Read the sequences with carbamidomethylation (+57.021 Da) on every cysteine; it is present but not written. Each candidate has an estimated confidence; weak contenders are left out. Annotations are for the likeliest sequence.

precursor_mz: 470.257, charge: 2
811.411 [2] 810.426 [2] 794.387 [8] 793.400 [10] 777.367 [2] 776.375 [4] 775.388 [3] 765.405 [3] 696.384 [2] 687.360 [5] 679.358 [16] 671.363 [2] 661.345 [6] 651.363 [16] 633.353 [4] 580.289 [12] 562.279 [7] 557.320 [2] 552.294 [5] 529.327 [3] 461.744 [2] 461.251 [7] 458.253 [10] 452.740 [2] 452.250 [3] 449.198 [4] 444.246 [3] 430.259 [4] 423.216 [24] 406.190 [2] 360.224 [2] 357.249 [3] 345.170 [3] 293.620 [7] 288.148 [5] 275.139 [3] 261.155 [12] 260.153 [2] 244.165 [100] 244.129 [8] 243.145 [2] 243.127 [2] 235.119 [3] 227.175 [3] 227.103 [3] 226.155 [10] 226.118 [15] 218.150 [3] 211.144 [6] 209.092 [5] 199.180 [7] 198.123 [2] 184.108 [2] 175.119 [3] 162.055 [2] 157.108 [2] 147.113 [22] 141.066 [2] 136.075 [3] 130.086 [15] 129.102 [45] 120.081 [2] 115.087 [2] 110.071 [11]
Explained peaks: y1 at 147.113, y2 at 261.155, y3 at 360.224, b4 at 580.289, b5 at 679.358, b6 at 793.400, y1-H2O at 129.102, y1-NH3 at 130.086, y2-H2O at 243.145, y2-NH3 at 244.129, b3-H2O at 449.198, b4-H2O at 562.279, b5-H2O at 661.345, b6-H2O at 775.388, b6-NH3 at 776.375, a4 at 552.294, a5 at 651.363, a6 at 765.405, precursor-H2O^2+ at 461.251, precursor-NH3^2+ at 461.744, Imm-Y at 136.075
Best candidate: RM[Oxidation]YIVNK, 0.95
Formula: C41H70N12O11S
Share of listed intensity explained: 41%
Backbone bonds with an ion: 3 of 6
From protein: Microfibrillar-associated protein 5 (MFAP5, Q13361)
Species: Homo sapiens
Precursor neutral mass: 938.499 Da
Residues the ladder does not order: R1-I4

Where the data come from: The sample was prepared from Homo sapiens. Recorded for this sample: material: right atrium biopsy; clinical group: mitral valve regurgitation; fraction: 3. Digestion of the proteins employed trypsin. These are HCD spectra acquired on Q Exactive.